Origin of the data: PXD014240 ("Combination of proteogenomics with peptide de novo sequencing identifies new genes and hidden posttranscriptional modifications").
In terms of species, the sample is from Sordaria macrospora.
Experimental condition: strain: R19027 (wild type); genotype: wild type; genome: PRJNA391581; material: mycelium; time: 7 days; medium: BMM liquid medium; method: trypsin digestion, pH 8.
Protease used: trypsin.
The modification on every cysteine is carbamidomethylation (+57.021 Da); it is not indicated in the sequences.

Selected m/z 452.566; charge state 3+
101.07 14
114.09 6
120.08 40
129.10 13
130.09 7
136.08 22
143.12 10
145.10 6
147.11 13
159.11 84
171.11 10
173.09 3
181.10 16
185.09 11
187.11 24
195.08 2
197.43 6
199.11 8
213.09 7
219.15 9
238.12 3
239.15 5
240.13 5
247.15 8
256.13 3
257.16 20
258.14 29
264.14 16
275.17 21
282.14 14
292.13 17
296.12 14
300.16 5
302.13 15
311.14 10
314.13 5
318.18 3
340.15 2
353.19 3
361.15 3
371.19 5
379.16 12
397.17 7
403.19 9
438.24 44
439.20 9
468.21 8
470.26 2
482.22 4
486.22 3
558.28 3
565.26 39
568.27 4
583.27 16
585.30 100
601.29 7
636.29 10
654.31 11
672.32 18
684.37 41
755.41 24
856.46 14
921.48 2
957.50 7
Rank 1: SVDPTTAVFYQK, probability 0.99
Modifications: none | Chemical formula: C62H94N14O20 | Theoretical neutral mass: 1354.6769 Da | Matched intensity: 85% | Protein match: APP protein (app, Q50JB7) | Taxon: Sordaria macrospora | Neutral mass: 1354.676 Da | Cleavage: one end was not made by the enzyme | Order not shown by the fragments: S1-V2
Labelled peaks: Q immonium (101.07), F immonium (120.08), y1-H2O (129.10), y1-NH3 (130.09), Y immonium (136.08), int. AV-CO (143.12), int. TA-CO (145.10), y1 (147.11), a2 (159.11), int. AV (171.11), int. TA (173.09), int. PT-H2O (181.10), int. DP-CO (185.09), b2 (187.11), int. PT (199.11), int. DP (213.09), int. VF-CO (219.15), int. VF (247.15), y2-H2O (257.16), y2-NH3 (258.14), int. YQ-CO (264.14), y2 (275.17), int. PTT-H2O (282.14), int. YQ (292.13), int. DPT-H2O (296.12), int. PTT (300.16), b3 (302.13), int. FY (311.14), int. DPT (314.13), int. AVF (318.18), int. PTTA (371.19), y3 (438.24), int. FYQ (439.20), int. PTTAV (470.26), b5-H2O (482.22), y4-NH3 (568.27), b6-H2O (583.27), y4 (585.30), b6 (601.29), b7-H2O (654.31), b7 (672.32), y5 (684.37), y6 (755.41), y7 (856.46), y8 (957.50)